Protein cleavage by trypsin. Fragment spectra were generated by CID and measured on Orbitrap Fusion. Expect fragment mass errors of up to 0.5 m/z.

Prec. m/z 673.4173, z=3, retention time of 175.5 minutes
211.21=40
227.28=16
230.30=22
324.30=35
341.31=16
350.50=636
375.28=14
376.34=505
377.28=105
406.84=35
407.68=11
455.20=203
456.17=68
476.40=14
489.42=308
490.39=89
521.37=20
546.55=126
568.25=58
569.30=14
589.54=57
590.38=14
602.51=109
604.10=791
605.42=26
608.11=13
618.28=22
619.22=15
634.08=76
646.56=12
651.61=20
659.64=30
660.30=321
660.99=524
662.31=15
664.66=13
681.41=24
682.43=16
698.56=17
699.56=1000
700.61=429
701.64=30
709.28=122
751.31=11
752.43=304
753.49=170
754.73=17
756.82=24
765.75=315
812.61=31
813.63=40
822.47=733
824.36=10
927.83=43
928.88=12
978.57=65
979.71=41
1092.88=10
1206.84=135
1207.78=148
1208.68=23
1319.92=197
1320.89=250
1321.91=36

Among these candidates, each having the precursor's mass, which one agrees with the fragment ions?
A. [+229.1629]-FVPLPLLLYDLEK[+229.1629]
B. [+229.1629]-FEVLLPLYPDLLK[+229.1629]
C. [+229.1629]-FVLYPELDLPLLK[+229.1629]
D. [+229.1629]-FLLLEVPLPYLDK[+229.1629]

C, peptide [+229.1629]-FVLYPELDLPLLK[+229.1629].

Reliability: high
Marked peaks: 350.50 is y4++ | 376.34 is y1 | 406.84 is y5++ | 476.40 is b2 | 489.42 is y2 | 490.39 is y2 M+1 | 546.55 is b7++ | 589.54 is b3 | 590.38 is b3 M+1 | 602.51 is y3 | 604.10 is b8++ | 634.08 is y9++ | 651.61 is b9-H2O++ | 660.30 is b9++ | 699.56 is y4 | 700.61 is y4 M+1 | 709.28 is b10++ | 752.43 is b4 | 753.49 is b4 M+1 | 765.75 is b11++ | 812.61 is y5 | 822.47 is b12++ | 927.83 is y6 | 928.88 is y6 M+1 | 978.57 is b6 | 979.71 is b6 M+1 | 1206.84 is b8 | 1319.92 is b9